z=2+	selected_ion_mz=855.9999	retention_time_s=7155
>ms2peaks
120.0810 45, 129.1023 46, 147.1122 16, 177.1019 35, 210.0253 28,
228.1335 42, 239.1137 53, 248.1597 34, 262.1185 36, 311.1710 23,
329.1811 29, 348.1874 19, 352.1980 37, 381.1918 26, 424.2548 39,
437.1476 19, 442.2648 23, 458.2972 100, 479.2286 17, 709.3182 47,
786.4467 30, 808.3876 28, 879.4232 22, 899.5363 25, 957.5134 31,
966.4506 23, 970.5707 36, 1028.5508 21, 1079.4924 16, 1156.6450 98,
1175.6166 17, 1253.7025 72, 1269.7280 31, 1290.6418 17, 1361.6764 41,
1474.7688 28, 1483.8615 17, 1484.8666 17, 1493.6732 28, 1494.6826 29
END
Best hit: VQTLIWAIGRDPLTK [0.99]
Calculated monoisotopic mass: 1709.9828 Da
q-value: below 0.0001
Source protein: Glutathione reductase, mitochondrial (gsr-1, Q93379)
Position in protein: 271-285
Taxon: Caenorhabditis elegans
Precursor neutral mass: 1709.985 Da
Interpreted peaks: 458.2972 -> y4; 1156.6450 -> y10; 1253.7025 -> b11; 129.1023 -> y1-H2O; 228.1335 -> b2; 424.2548 -> b4-H2O; 970.5707 -> y9; 248.1597 -> y2; 1269.7280 -> y11; 786.4467 -> y7; 329.1811 -> b3; 899.5363 -> y8; 311.1710 -> b3-H2O; 442.2648 -> b4; 1484.8666 -> y13+i; 1483.8615 -> y13; 147.1122 -> y1

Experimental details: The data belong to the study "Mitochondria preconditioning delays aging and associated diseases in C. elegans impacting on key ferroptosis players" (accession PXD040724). Species of origin: Caenorhabditis elegans. About 4000 worms per sample lysed with a TissueLyser II, in-solution tryptic digestion, micro-SPE clean-up, LC-MS/MS on a Q Exactive. Proteins were cut into peptides with trypsin. Measurements were performed with Q Exactive as the instrument.